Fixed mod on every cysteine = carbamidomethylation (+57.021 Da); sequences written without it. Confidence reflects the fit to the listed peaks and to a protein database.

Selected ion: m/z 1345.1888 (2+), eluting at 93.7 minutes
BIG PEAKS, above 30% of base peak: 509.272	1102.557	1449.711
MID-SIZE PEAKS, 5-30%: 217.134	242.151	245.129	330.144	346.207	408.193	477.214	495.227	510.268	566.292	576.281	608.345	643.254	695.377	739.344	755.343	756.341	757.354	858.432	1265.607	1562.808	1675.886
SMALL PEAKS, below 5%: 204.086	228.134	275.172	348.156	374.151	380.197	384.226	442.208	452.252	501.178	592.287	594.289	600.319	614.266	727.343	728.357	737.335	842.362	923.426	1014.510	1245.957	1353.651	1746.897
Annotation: 275.172 is y3 | 346.207 is y4 | 509.272 is y5 | 608.345 is y6 | 695.377 is y7 | 858.432 is y8 | 1102.557 is y10 | 1265.607 is y11 | 1449.711 is y13 | 1562.808 is y14 | 1675.886 is y15 | 1746.897 is y16 | 242.151 is b3 | 600.319 is b6 | 1014.510 is b12 | 452.252 is b5-NH3 | 727.343 is b8-NH3 | 217.134 is internal-PF-CO | 228.134 is internal-IN | 245.129 is internal-PF | 330.144 is internal-PSY-H2O | 348.156 is internal-PSY | 408.193 is internal-YPF | 495.227 is internal-SYPF | 755.343 is internal-PSYPFY | 757.354 is internal-PFYSVY
ID: GAIINMGSGAAALIPSYPFYSVYAGAK
Confidence: 0.99
Other candidates: none close
Mods: none
Monoisotopic mass: 2688.3622 Da
Error: +0.3 ppm
Intensity explained: 78%
Backbone bonds with an ion: 14 of 26
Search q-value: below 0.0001
Neutral mass: 2688.363 Da
Residues whose order the peaks leave open: G1-I3, I4-M6, G7-A11, P15-S16, P18-F19, G25-K27

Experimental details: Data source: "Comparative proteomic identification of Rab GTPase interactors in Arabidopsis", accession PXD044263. Organism of origin: Arabidopsis thaliana. Enzyme: trypsin. Instrument for these spectra: Q Exactive.